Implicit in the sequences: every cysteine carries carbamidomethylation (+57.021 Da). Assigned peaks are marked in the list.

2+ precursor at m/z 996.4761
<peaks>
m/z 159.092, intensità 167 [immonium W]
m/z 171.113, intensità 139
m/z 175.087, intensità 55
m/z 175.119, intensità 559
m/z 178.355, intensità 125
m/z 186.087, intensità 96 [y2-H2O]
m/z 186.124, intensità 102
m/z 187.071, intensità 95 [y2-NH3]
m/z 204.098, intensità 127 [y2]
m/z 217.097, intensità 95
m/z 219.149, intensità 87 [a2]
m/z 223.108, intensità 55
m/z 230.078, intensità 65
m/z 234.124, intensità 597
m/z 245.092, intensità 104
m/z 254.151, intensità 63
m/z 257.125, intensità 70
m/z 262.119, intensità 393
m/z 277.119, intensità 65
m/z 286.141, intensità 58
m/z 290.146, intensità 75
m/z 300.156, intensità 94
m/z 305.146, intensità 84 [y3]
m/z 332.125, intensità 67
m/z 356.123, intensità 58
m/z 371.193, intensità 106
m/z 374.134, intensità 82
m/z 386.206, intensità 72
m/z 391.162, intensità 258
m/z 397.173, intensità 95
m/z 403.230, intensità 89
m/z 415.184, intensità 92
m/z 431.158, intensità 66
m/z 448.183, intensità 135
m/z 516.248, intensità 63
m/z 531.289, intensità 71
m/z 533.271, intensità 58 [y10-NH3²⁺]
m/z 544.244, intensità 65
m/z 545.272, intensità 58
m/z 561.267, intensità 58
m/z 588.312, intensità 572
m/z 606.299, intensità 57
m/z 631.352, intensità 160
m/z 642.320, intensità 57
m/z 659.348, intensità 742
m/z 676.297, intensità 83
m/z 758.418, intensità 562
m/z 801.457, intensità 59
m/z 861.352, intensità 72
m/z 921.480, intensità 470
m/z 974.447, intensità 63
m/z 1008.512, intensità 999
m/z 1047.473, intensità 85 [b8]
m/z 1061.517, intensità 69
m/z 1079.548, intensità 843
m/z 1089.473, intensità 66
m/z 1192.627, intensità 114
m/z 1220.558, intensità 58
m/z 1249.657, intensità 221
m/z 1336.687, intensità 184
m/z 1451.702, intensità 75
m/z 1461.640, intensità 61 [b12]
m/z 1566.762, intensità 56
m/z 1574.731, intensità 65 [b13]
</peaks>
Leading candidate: FVWQSFDHPTDTLLTGQ, tentative
Measured neutral mass: 1990.938 Da

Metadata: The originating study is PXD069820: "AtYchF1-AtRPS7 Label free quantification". Sample origin: Arabidopsis thaliana. Experimental condition: material: whole seedlings; time: 11 days old. Protein digestion was performed with trypsin. Instrument: Orbitrap Fusion Lumos (fragmentation by HCD).